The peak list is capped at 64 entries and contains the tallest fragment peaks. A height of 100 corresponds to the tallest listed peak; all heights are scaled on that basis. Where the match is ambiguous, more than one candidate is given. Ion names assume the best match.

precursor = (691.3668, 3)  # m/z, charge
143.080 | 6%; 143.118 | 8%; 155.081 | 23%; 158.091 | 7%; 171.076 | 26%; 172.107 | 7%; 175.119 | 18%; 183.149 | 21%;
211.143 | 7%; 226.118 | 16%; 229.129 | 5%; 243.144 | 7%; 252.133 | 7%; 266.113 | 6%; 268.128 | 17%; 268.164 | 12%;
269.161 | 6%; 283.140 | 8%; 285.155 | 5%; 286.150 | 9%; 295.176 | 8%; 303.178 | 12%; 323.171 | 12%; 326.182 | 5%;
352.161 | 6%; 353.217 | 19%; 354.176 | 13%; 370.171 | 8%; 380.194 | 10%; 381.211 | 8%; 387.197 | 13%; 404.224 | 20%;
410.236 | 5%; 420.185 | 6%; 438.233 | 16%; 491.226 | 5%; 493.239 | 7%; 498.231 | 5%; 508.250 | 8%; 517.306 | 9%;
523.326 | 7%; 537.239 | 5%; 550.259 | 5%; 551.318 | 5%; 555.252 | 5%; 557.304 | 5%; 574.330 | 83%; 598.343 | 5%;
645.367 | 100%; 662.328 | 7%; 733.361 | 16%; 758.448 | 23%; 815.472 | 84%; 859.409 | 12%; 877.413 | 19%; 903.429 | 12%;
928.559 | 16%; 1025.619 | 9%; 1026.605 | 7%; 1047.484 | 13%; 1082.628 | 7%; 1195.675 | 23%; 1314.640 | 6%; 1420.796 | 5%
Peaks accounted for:
175.119: y1 +R
303.178: y3 +GA
404.224: y4 +T
517.306: y5 +I
574.330: y6 +G
645.367: y7 +A
758.448: y8 +I
815.472: y9 +G
928.559: y10 +L
1025.619: y11 +P
1082.628: y12 +G
1195.675: y13 +P(ox)
598.343: y13++
1420.796: y16 +PGA
370.171: b5
498.231: b6 +Q
555.252: b7 +G
877.413: b11
1047.484: b13 +P(ox)G
1314.640: b16 +PLG
158.091: y1-NH3
229.129: y2-NH3
286.150: y3-NH3
387.197: y4-NH3
557.304: y6-NH3
352.161: b5-H2O
537.239: b7-H2O
859.409: b11-H2O
143.080: int. P(ox)G-CO
155.081: int. PG
171.076: int. P(ox)G
183.149: int. PL-CO
211.143: int. PL
226.118: int. PGA
252.133: int. GPP
268.128: int. P(ox)GP
268.164: int. GPL
283.140: int. QGP
323.171: int. PPGA
354.176: int. PGAQ
380.194: int. QGPP
381.211: int. P(ox)GPL
438.233: int. P(ox)GPLG
493.239: int. PPGAP(ox)G
508.250: int. PGAQGP
551.318: int. P(ox)GPLGI
Peptide: GSPGAQGPPGAP(ox)GPLGIAGITGAR (90%)
Chemical formula: C89H146N28O29
Calculated mass: 2071.0811 Da
Mass error: -1.2 ppm
Share of listed intensity explained: 84%
Bonds covered: 16 of 23
Protein match: Collagen alpha-1(III) chain (COL3A1, P02461)
Protein positions: 933-956
Species: Homo sapiens

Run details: Sample: Homo sapiens. The study examines how intrinsic aging and photoaging change the proteomic composition of the human dermal extracellular matrix. Skin from six donors in two groups (likely young and aged) was sampled at the hip, the inner arm (sun-protected) and the forearm (sun-exposed). Each sample was split into sequential cellular, soluble ECM and insoluble ECM fractions, which were analysed separately. Sample conditions: material: skin, hip; extract: insoluble ECM fraction (CNBr digest). Digested with trypsin. Spectra from LTQ Orbitrap Velos.